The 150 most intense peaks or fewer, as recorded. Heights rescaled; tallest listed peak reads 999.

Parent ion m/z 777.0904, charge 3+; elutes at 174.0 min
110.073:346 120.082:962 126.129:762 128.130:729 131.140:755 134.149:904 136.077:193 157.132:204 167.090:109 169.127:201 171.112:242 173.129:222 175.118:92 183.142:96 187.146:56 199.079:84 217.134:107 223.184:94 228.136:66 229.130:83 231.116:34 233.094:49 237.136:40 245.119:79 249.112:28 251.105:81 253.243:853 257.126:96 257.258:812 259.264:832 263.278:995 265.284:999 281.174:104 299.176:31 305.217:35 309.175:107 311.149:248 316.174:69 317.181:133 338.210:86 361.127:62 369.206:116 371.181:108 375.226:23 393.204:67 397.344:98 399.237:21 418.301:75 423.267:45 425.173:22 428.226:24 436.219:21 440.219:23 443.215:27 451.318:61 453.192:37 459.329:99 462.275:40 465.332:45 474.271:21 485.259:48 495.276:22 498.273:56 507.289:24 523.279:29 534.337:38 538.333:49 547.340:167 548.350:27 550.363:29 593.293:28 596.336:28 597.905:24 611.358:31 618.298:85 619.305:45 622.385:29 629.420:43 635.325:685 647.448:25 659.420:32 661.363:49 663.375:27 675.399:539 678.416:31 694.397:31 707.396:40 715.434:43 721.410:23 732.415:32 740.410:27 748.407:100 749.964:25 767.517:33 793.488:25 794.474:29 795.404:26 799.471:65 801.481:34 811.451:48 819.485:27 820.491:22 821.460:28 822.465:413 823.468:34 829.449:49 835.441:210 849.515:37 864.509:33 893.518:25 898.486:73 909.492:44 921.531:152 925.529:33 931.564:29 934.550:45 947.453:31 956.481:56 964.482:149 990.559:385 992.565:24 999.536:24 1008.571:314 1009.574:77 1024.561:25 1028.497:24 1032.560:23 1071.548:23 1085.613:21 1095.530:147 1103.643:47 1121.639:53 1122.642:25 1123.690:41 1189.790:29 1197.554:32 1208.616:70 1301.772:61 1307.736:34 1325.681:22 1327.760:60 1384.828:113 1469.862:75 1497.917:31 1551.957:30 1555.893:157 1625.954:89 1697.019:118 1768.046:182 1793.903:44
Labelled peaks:
110.073: H immonium
120.082: F immonium
126.129: reporter ion
128.130: reporter ion
131.140: reporter ion
134.149: reporter ion
418.301: b1
547.340: b2
618.298: y5-NH3
619.305: y5-NH3 M+1
635.325: y5
675.399: b3
748.407: y6
794.474: a4
822.465: b4
823.468: b4 M+1
835.441: y7
921.531: b5
947.453: y8-NH3
956.481: y16(2+)
964.482: y8
990.559: b6-H2O
1008.571: b6
1009.574: b6 M+1
1095.530: y9
1103.643: b7-H2O
1121.639: b7
1122.642: b7 M+1
1208.616: y10
Peptide matches:
#1 [TMTpro]-LEQFVSILMESIPPREH, probability 0.99
Modifications: a TMTpro tag on the N-terminus
Formula: C99[13C]7H170N24[15N]2O30S
Theoretical neutral mass: 2328.2472 Da
Share of listed intensity explained: 42%
Bonds covered: 12 of 16
Order not shown by the fragments: P13-H17

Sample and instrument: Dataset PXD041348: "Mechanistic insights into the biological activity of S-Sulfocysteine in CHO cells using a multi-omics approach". organism=Cricetulus griseus. The sample: run type: fraction series; strain: CHO-K1 GS; material: cells; extract: tryptic peptides, high pH reversed-phase fraction; fraction: fraction 4. Digestion: trypsin. The instrument was timsTOF Pro.